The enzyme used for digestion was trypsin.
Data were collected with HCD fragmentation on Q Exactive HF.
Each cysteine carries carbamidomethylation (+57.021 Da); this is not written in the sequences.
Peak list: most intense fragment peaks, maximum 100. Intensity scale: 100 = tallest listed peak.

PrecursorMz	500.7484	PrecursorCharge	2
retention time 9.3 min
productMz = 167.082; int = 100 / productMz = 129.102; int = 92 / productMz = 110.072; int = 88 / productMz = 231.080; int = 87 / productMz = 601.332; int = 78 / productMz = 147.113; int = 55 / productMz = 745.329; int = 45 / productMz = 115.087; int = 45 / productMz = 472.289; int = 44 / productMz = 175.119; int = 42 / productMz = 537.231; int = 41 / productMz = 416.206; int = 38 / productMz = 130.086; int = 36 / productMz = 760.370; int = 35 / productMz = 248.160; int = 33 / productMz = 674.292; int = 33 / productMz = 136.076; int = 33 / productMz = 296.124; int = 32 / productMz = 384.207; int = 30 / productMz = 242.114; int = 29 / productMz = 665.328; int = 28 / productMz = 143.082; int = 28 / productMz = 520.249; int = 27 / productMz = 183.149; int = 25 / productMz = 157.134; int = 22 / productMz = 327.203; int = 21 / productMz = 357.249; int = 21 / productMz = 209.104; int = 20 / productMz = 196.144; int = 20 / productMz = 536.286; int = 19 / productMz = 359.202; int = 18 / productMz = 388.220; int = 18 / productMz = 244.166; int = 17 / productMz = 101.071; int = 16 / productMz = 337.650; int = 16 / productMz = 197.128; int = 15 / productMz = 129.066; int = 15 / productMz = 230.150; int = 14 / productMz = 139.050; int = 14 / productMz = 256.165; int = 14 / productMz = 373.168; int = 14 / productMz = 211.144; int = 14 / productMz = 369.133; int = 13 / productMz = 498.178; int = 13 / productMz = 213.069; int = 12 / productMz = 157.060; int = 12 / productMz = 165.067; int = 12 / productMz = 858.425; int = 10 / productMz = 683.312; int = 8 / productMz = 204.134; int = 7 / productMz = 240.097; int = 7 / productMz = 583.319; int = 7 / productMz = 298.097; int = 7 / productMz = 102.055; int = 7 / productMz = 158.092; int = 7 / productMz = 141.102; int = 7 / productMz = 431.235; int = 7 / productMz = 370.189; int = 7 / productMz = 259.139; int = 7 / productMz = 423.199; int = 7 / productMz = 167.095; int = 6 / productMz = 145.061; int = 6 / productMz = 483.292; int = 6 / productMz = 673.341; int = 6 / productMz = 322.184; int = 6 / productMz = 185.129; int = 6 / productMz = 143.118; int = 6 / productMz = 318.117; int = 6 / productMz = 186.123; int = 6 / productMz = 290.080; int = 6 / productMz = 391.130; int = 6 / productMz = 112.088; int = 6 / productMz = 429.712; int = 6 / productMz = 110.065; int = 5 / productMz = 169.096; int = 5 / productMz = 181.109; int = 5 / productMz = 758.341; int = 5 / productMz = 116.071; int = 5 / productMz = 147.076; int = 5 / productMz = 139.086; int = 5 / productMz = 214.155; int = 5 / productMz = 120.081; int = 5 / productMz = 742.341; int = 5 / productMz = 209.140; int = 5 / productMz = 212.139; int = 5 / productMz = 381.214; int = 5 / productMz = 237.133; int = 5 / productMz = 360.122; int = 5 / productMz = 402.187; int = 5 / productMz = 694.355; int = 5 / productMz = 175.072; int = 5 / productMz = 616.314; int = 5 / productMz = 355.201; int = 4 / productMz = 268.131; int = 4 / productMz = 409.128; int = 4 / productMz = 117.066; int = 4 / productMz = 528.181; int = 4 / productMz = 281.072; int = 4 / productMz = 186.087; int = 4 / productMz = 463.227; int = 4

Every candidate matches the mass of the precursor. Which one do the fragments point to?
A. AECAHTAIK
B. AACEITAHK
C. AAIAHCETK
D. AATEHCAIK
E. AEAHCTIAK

Answer: C

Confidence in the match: confident, 99%
Ions assigned: 147.11 = y1; 248.16 = y2; 537.23 = y4; 674.29 = y5; 337.65 = y5^2; 745.33 = y6; 373.17 = y6^2; 429.71 = y7^2; 143.08 = b2; 256.17 = b3; 327.20 = b4; 129.10 = y1-H2O; 130.09 = y1-NH3; 230.15 = y2-H2O; 115.09 = a2; 369.13 = int AHC; 391.13 = int CET; 498.18 = int AHCE; 102.06 = Imm-E; 110.07 = Imm-H